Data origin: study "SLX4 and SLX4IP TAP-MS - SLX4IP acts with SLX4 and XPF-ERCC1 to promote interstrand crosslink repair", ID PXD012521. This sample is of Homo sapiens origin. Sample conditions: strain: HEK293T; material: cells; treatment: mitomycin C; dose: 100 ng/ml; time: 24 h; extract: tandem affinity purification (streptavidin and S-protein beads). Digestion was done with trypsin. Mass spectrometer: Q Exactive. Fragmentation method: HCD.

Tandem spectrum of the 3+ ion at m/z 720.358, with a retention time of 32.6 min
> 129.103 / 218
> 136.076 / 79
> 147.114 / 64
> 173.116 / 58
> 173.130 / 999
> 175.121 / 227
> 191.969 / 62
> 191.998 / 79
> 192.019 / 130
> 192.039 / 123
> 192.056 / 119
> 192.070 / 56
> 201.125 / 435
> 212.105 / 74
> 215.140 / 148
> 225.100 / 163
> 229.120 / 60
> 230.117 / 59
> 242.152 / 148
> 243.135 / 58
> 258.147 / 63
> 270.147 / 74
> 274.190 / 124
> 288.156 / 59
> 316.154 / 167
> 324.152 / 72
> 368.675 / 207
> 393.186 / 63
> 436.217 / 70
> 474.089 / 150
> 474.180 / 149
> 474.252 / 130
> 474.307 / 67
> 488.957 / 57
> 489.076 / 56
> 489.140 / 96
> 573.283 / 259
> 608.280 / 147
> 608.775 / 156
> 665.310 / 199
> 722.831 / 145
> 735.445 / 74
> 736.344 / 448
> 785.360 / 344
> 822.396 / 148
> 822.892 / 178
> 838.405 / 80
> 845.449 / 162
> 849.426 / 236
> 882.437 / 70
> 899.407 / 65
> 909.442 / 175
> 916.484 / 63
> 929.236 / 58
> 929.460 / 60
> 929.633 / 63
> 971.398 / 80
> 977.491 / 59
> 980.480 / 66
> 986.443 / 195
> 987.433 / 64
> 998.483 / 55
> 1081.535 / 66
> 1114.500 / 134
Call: HSPAGSQALQTTAASELM[Oxidation]SQK (99%)
Modifications: oxidation on M18
Chemical formula: C88H147N27O34S
Share of listed intensity explained: 28%
Bonds covered: 10 of 20
Observed mass: 2158.052 Da
Peak assignments: {"129.103": "y1-18", "147.114": "y1", "212.105": "internal AAS-18", "225.100": "b2", "230.117": "internal AAS", "258.147": "y2-17", "324.152": "b7-18^2+", "368.675": "b8^2+", "665.310": "b7", "736.344": "b8", "838.405": "y7", "845.449": "y8-64", "849.426": "b9", "909.442": "y8", "916.484": "y9-64", "977.491": "b10", "980.480": "y9", "1081.535": "y10"}